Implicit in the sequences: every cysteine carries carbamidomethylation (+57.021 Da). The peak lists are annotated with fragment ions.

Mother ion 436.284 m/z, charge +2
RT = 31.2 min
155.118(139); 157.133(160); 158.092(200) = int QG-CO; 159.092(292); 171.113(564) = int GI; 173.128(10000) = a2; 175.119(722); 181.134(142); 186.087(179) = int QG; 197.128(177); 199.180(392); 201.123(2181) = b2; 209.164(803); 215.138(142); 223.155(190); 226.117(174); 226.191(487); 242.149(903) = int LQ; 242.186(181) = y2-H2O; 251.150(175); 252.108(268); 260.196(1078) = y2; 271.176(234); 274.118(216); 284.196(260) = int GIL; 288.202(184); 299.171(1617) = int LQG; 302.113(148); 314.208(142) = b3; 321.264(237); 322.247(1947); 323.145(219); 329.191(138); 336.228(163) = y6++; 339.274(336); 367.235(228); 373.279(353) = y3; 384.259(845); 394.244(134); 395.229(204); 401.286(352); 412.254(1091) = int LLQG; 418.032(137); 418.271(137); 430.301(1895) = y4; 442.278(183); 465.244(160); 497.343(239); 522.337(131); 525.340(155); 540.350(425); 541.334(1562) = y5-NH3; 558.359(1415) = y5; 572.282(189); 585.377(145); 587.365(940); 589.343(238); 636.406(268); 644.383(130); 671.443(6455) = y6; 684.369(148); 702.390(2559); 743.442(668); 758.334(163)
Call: SLLQGILK (prob. 0.95)
Calculated mass: 870.5539 Da
Matched intensity: 64%
Backbone bonds with an ion: 5 of 7
Order taken from the database: S1-L2, L7-K8

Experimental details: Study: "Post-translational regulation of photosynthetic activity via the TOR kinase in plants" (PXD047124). Organism: Nicotiana benthamiana. Sample conditions: material: leaf; treatment: biotin labelling; extract: streptavidin enrichment of biotinylated proteins. enzyme=trypsin. Instrument = Q Exactive; fragmentation = HCD.